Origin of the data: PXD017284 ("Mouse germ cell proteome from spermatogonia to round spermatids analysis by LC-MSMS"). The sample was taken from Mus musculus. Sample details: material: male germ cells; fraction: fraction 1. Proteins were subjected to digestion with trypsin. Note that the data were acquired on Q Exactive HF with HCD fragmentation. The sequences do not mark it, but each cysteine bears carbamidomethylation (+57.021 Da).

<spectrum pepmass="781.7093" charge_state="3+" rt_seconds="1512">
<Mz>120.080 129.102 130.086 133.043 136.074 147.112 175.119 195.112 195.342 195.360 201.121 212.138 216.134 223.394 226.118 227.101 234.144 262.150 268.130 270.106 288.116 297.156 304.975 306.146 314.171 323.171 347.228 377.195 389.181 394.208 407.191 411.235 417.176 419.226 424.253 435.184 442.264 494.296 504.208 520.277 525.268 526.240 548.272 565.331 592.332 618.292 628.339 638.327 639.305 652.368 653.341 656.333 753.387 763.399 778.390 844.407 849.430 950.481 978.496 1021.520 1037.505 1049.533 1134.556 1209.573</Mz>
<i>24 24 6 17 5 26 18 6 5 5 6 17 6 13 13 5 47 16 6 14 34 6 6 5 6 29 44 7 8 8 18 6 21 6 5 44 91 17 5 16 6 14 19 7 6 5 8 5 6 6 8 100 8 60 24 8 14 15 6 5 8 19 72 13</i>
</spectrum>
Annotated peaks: 147.112 is y1 +K, 592.332 is y6, 778.390 is y8 +GE, 849.430 is y9 +A, 950.481 is y10 +T, 1037.505 is y11 +S, 1134.556 is y12 +P, 844.407 is y17^2, 656.333 is b7, 753.387 is b8 +P, 377.195 is b8^2, 978.496 is b10 +PQ, 1049.533 is b11 +A, 525.268 is b11^2, 1209.573 is b12 +C, 129.102 is y1-H2O, 130.086 is y1-NH3, 297.156 is b3-H2O, 638.327 is b7-H2O, 639.305 is b7-NH3, 628.339 is a7, 270.106 is internal GET-H2O, 288.116 is internal GET, 323.171 is internal PPQ, 394.208 is internal PPQA, 133.043 is Imm-C(cam)
Top hit: KGEQGGVPPQACPSTAGETTSGVK
Confidence: 0.90
Modified residues: only the fixed ones
Chemical formula: C96H159N29O37S
Monoisotopic mass: 2342.1172 Da
Explained intensity: 44%
Bonds covered: 11 of 23
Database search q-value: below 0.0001
From protein: Translation initiation factor eIF2B subunit delta (Eif2b4, Q61749)
Precursor neutral mass: 2342.106 Da
Order taken from the database: K1-V7, P9-Q10, G17-E18, T19-V23